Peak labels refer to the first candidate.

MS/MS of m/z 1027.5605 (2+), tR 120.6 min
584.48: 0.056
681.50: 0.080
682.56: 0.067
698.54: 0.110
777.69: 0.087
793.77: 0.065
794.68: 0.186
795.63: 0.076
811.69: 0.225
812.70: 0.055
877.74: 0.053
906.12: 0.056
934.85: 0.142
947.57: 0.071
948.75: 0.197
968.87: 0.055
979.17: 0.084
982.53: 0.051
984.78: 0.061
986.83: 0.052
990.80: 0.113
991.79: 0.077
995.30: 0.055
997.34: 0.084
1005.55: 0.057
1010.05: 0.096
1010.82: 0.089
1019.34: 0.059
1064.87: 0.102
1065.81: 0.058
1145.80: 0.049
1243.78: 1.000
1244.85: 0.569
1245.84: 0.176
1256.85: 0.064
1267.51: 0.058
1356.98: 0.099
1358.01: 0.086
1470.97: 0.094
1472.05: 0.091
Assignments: 877.74 y8, 990.80 y9, 1243.78 y12, 1356.98 y13, 1470.97 y14, 584.48 b6, 698.54 b7, 811.69 b8, 1064.87 b11, 681.50 b7-NH3, 793.77 b8-H2O, 794.68 b8-NH3, 948.75 b10-NH3, 795.63 b8-NH3 iso1, 812.70 b8 iso1, 991.79 y9 iso1, 1065.81 b11 iso1, 1244.85 y12 iso1, 1358.01 y13 iso1, 1472.05 y14 iso1
Best hit: LNLSGVNLPGVLQQGC[Carbamidomethyl]VSAK (0.90)
PTMs: carbamidomethylation on C16; Calculated monoisotopic mass: 2053.0990 Da; Explained intensity: 69%; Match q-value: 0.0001; Residues the ladder does not order: L1-V6, P9-V11, Q13-K20

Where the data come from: Source organism: Homo sapiens. Experimental condition: material: carotid atherosclerotic plaque tissue; clinical group: carotid atherosclerosis; method: SDS-PAGE in-gel tryptic digest, label-free LC-MS/MS; fraction: gel band 5. Digest: trypsin. The fragments were produced by CID. The fragment scans are low resolution (about ±0.5 m/z).